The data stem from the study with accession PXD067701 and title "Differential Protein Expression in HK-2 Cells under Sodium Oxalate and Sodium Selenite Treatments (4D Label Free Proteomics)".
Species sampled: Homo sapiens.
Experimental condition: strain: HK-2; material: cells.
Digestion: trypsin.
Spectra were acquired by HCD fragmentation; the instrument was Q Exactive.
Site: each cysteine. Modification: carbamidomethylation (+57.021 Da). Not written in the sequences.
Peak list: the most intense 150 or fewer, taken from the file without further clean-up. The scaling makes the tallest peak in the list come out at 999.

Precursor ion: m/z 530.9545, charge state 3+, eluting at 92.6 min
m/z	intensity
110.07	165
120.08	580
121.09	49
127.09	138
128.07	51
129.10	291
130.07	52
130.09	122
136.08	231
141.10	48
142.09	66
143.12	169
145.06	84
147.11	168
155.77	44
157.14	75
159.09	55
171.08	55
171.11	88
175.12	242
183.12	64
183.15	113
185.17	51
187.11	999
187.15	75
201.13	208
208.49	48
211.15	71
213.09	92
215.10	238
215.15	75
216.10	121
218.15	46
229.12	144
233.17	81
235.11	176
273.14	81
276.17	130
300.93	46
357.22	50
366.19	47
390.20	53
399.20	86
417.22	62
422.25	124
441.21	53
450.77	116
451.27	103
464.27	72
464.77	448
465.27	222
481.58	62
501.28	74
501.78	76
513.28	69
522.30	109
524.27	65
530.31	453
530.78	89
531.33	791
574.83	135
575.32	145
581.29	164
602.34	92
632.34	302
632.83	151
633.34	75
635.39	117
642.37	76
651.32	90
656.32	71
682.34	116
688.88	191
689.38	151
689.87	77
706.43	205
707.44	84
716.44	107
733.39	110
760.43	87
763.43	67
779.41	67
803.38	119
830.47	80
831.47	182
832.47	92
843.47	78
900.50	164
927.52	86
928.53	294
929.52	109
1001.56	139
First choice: DVIDFTGHALALYR, probability 0.99
Modified residues: none
Chemical formula: C73H111N19O21
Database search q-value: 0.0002
Measured neutral mass: 1589.842 Da
Interpreted peaks:
110.07,Imm-H
120.08,Imm-F
121.09,Imm-F+i
136.08,Imm-Y
175.12,y1
187.11,a2
215.10,b2
422.25,y7(2+)
501.28,y9(2+)
501.78,y9(2+)+i
522.30,y4
574.83,y10(2+)
632.34,y11(2+)
632.83,y11(2+)+i
633.34,y11(2+)+2i
635.39,y5
688.88,y12(2+)
689.38,y12(2+)+i
706.43,y6
707.44,y6+i
843.47,y7
900.50,y8
1001.56,y9